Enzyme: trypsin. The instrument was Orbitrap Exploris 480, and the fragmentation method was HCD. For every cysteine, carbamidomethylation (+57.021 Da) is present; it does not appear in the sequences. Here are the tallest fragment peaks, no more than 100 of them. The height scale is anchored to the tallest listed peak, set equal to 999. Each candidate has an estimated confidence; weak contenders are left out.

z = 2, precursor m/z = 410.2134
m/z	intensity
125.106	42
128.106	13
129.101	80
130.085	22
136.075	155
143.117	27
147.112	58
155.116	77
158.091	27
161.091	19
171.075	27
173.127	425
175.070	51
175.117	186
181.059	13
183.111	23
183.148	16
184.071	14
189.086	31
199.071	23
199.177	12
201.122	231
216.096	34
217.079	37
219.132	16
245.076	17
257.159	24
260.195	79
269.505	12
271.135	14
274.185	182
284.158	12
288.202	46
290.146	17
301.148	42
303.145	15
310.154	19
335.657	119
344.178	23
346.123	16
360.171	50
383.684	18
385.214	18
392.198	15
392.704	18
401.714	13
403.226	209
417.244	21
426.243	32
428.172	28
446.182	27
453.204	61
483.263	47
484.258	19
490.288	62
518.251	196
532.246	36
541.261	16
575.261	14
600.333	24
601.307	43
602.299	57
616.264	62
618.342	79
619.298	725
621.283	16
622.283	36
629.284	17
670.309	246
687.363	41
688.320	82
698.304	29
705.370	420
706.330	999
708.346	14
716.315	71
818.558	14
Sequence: LSTDEVR
Assignment confidence: 99%
Elemental formula: C33H58N10O14
Monoisotopic mass: 818.4134 Da
Precursor error: -1.4 ppm
Intensity explained: 58%
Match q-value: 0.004
Neutral mass: 818.412 Da
Peak annotations: 158.091: y1-NH3, 161.091: ST-CO internal, 171.075: ST-H2O internal, 173.127: a2, 175.117: y1, 183.111: b2-H2O, 189.086: ST internal, 199.071: TD-H2O internal, 201.122: b2, 217.079: TD internal, 245.076: DE internal, 257.159: y2-NH3, 274.185: y2, 284.158: b3-H2O, 301.148: y5-H2O 2+, 310.154: y5 2+, 346.123: TDE internal, 385.214: y3-H2O, 403.226: y3, 518.251: y4, 619.298: y5, 688.320: y6-H2O, 706.330: y6